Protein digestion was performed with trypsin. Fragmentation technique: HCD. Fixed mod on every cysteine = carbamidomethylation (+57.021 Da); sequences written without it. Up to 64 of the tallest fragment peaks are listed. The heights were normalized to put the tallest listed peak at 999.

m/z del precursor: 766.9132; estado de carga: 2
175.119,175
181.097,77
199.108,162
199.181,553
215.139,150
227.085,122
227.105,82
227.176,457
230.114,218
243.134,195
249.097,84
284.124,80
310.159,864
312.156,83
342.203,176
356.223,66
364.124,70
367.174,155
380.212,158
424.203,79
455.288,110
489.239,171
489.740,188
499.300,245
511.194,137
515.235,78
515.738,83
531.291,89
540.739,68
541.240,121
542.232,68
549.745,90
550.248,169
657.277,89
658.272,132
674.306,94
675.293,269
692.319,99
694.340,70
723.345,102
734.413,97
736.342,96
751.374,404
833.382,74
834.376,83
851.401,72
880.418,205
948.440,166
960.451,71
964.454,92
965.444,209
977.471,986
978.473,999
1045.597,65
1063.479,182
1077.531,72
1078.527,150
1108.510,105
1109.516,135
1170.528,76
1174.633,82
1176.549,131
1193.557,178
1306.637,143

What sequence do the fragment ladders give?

Neutral mass 1531.812 Da (precursor m/z 766.9132, 2+).

y series | from C-terminus | start H2O + H+ (19.018):
y2 230.114: +211.096 = maybe N + P; order not shown
y3 367.174: +137.060 = H
y? 723.345: +356.171 = a gap of unknown composition
y? 851.401: +128.056 = Q
y? 965.444: +114.043 = N
y? 1078.527: +113.083 = L/I
y? 1193.557: +115.030 = D
y? 1306.637: +113.080 = L/I
From the last y ion up to MH+: 226.18 = a gap consistent with L/I + L/I

b fragments, read from the N-terminus, starting with one proton (1.007):
b2 227.176: +226.169 = a gap consistent with L/I + L/I
b4 455.288: +228.112 = maybe D + L/I, or E + V, or M + P; order not shown

These singly charged ions give only part of the sequence: <gap 226.169>LDLNQ<gap 356.171>H<gap 211.096>. Leu and Ile weigh the same, so both are written L.

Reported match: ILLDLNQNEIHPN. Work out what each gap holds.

226.169: IL, 226.168 by calculation
356.171: NEI, 356.170 by calculation
211.096: PN, 211.096 by calculation
Total: 1531.799 Da calculated, 1531.812 Da from the precursor.

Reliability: almost certain
Annotation: 199.181 (a2); 227.176 (b2); 230.114 (y2); 342.203 (internal LLD); 367.174 (y3); 455.288 (b4); 723.345 (y6); 833.382 (y7-18); 834.376 (y7-17); 851.401 (y7); 965.444 (y8); 1078.527 (y9); 1193.557 (y10); 1306.637 (y11)